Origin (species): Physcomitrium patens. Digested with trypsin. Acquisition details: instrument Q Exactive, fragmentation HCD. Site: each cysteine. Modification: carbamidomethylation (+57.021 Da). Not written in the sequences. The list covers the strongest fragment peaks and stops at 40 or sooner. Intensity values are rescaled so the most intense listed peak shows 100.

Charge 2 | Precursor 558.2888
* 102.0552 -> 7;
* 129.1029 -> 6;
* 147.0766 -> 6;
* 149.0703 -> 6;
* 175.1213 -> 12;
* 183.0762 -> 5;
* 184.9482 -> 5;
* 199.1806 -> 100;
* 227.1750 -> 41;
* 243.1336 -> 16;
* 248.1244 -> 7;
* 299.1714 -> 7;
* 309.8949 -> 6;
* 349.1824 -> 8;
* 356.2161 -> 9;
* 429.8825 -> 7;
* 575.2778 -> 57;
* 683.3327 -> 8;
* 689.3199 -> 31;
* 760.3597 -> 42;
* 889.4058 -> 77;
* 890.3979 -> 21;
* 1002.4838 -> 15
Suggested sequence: LLEANPESSR
Confidence in the match: very high, 99%
Molecular formula: C46H78N14O18
Calculated monoisotopic mass: 1114.5619 Da
Precursor mass error: +1.1 ppm
Intensity explained: 83%
Source protein: Uncharacterized protein (LOC112291319, A0A2K1JH07)
Location: 177-186
Organism: Physcomitrium patens
Peak labels:
| m/z | ion |
|---|---|
| 102.0552 | E immonium |
| 175.1213 | y1 |
| 199.1806 | a2 |
| 227.1750 | b2 |
| 243.1336 | int LE |
| 349.1824 | y3 |
| 356.2161 | b3 |
| 575.2778 | y5 |
| 689.3199 | y6 |
| 760.3597 | y7 |
| 889.4058 | y8 |
| 1002.4838 | y9 |